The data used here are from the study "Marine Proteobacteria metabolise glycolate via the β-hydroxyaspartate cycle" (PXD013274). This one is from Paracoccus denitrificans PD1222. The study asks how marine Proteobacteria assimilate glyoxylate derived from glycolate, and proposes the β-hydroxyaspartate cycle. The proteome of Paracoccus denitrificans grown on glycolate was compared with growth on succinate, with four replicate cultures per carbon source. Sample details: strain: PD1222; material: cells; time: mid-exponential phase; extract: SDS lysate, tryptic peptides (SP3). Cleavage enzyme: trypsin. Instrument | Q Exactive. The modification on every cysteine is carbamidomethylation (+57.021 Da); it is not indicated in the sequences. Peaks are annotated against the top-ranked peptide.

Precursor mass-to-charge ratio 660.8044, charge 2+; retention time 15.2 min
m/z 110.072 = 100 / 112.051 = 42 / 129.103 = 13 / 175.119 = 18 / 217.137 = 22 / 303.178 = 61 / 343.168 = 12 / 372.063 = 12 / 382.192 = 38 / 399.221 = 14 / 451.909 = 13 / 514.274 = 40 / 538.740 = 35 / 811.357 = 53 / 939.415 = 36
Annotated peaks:
- y1 +R, 175.12
- y3 +GA, 303.18
- y7, 811.36
- y8 +Q, 939.42
- y9++ +H, 538.74
- b3 +MLH, 382.19
- a2, 217.14
- Imm-H, 110.07
Proposed peptides:
1) MLHQYETDGAR (99%)
Formula: C55H85N17O19S
Theoretical neutral mass: 1319.5928 Da
Matched intensity: 71%
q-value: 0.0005
Measured neutral mass: 1319.594 Da
Residues whose order the peaks leave open: M1-L2, Y5-D8, G9-A10